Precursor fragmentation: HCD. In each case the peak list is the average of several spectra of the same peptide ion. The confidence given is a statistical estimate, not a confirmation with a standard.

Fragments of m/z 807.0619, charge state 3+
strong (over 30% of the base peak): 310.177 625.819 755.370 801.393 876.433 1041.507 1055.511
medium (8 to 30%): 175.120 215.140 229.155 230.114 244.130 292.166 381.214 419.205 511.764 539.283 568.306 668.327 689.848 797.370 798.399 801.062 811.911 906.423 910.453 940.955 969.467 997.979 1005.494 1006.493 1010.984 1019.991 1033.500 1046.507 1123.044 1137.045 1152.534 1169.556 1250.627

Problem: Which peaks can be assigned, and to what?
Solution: 310.177 y2 | 381.214 y3 | 539.283 y5 | 668.327 y6 | 797.370 y7 | 910.453 y8 | 1169.556 y10 | 419.205 b3 | 511.764 b8^2+ | 568.306 b9^2+ | 1250.627 b10 | 625.819 b10^2+ | 689.848 b11^2+ | 755.370 b12^2+ | 811.911 b13^2+ | 876.433 b14^2+ | 940.955 b15^2+ | 969.467 b16^2+ | 1019.991 b17^2+ | 1055.511 b18^2+ | 1137.045 b19^2+ | 292.166 y2-H2O | 1152.534 y10-NH3 | 1123.044 y19-H2O^2+ | 906.423 b7-NH3 | 1005.494 b8-NH3 | 1010.984 b17-H2O^2+ | 1046.507 b18-H2O^2+ | 801.062 prec-H2O^3+ | 801.393 prec-NH3^3+ | 230.114 internal GTA

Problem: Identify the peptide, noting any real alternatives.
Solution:
1) RFDRYNAVIDQMLEEGTAYK: high, 99%

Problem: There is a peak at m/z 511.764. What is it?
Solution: The ion b8^2+ gives the peak at m/z 511.764; it corresponds to the first 8 residues (RFDRYNAV), charge 2+.